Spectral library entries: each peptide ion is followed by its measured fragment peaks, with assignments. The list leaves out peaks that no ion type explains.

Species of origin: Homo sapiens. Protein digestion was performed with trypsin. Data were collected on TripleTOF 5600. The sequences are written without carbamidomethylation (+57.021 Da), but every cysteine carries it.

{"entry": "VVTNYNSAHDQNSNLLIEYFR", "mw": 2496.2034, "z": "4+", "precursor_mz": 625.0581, "mz": [86.095, 120.078, 136.074, 171.146, 175.119, 199.141, 379.160, 468.233, 485.253, 577.294, 596.277, 614.289, 663.302, 672.301, 707.316, 715.824, 727.380, 763.834, 772.848, 820.879, 829.380, 840.471, 953.547, 1067.607], "intensity": [73, 23, 14, 46, 15, 54, 12, 16, 100, 13, 21, 84, 14, 14, 22, 16, 96, 34, 36, 19, 23, 53, 29, 14], "ion": ["L/I immonium", "F immonium", "Y immonium", "a2", "y1", "b2", "internal TNY", "y3-NH3", "y3", "b5", "y4-H2O", "y4", "b12-H2O(2+)", "b12(2+)", "b13-NH3(2+)", "b13(2+)", "y5", "b14-H2O(2+)", "b14(2+)", "b15-NH3(2+)", "b15(2+)", "y6", "y7", "y8"]}
Posterior probability: 99%

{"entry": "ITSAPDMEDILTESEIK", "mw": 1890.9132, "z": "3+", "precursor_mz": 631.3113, "mz": [86.095, 197.127, 215.137, 260.196, 473.167, 476.263, 605.311, 698.320, 702.842, 706.373, 716.336, 751.370, 819.435, 932.540, 942.400, 960.415, 1047.548], "intensity": [54, 23, 19, 22, 14, 24, 24, 21, 14, 100, 14, 13, 61, 19, 15, 45, 20], "ion": ["L/I immonium", "b2-H2O", "b2", "y2", "internal PDME", "y4", "y5", "b7-H2O", "y12-H2O(2+)", "y6", "b7", "y13-H2O(2+)", "y7", "y8", "b9-H2O", "b9", "y9"]}
Posterior probability: 99%

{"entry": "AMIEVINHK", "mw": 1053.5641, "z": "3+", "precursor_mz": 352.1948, "mz": [86.099, 129.101, 203.087, 284.170, 361.210, 398.214, 426.751, 492.272, 511.300, 593.333, 610.375, 739.400, 852.487], "intensity": [31, 16, 27, 19, 22, 37, 100, 41, 43, 14, 49, 68, 14], "ion": ["L/I immonium", "y1-H2O", "b2", "y2", "y6-H2O(2+)", "y3", "y7(2+)", "y8(2+)", "y4", "y5-NH3", "y5", "y6", "y7"]}
Posterior probability: 99%